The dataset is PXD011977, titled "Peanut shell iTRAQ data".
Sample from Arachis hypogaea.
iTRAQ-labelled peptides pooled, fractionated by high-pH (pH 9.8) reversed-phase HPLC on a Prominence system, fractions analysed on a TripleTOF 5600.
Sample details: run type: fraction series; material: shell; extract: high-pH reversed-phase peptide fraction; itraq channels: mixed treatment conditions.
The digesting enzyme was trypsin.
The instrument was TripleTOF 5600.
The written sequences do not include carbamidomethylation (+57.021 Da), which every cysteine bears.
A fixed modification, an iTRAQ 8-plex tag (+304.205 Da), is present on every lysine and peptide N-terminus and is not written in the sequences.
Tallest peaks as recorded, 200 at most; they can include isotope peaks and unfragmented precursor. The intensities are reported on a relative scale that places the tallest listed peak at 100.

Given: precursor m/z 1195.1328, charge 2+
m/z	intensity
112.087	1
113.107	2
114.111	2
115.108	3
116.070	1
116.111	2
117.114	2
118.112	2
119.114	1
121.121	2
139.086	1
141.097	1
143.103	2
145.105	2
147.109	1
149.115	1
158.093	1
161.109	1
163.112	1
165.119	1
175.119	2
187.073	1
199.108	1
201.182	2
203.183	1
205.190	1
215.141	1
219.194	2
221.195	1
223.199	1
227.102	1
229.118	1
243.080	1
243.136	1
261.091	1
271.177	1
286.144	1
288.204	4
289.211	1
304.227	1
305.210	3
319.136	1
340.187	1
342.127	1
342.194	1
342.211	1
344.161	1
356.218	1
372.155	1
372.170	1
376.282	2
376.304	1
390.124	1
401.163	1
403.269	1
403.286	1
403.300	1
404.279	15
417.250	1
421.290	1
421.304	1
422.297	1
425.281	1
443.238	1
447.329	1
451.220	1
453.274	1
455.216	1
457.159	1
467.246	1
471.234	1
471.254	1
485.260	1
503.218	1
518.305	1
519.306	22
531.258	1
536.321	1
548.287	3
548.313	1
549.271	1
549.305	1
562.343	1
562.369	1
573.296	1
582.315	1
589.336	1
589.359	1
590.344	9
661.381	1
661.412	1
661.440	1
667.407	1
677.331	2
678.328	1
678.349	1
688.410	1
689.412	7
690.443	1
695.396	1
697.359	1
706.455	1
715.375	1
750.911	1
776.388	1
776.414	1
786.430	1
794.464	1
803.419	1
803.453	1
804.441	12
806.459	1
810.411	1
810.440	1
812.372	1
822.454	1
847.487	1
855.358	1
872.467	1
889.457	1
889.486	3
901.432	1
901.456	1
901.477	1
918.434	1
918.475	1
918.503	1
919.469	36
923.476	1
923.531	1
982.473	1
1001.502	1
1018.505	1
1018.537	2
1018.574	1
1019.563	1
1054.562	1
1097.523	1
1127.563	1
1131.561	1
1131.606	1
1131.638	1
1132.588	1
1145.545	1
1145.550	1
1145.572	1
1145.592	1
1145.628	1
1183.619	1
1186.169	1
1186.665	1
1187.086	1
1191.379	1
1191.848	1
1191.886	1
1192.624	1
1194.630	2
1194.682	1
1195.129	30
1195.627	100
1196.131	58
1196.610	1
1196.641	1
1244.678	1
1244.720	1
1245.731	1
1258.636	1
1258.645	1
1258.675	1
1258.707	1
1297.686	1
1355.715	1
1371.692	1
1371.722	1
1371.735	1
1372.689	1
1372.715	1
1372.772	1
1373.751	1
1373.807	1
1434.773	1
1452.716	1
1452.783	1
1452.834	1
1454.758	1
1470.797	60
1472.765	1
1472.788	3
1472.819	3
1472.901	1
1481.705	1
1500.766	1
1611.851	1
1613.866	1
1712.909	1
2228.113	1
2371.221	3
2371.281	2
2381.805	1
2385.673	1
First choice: VDAVDDPELLELVEMELR
Estimated confidence: firm, 99%
Modifications: only the fixed ones | Mass error: +4.6 ppm | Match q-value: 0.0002 | Residues whose order the peaks leave open: none
Annotation: 175.119: y1, 288.204: y2, 417.250: y3, 548.287: y4, 677.331: y5, 776.388: y6, 889.486: y7, 1018.537: y8, 1131.606: y9, 1244.678: y10, 1373.751: y11, 1470.797: y12, 404.279: b1, 519.306: b2, 590.344: b3, 689.412: b4, 804.441: b5, 919.469: b6, 1145.572: b8, 1258.645: b9, 1371.722: b10, 1500.766: b11, 1613.866: b12, 1712.909: b13, 158.093: y1-NH3, 271.177: y2-NH3, 531.258: y4-NH3, 872.467: y7-NH3, 1001.502: y8-NH3, 1355.715: y11-H2O, 1452.783: y12-H2O, 786.430: b5-H2O, 901.456: b6-H2O, 1127.563: b8-H2O, 376.282: a1, 562.343: a3, 1472.788: a11, 1195.129: prec(2+), 187.073: int. DA, 199.108: int. PE-CO, 215.141: int. EL-CO, 227.102: int. PE, 229.118: int. VE, 243.080: int. EM-H2O, 243.136: int. EL, 261.091: int. EM, 340.187: int. PEL, 342.127: int. DPE, 356.218: int. ELL, 453.274: int. PELL, 455.216: int. DPEL, 457.159: int. DDPE, 485.260: int. ELLE, 503.218: int. EMEL, 582.315: int. PELLE, 695.396: int. PELLEL, 112.087: imm(R-NH3), 113.107: reporter, 114.111: reporter, 115.108: reporter, 116.111: reporter, 117.114: reporter, 118.112: reporter, 119.114: reporter, 121.121: reporter, 1372.715: b10 M+1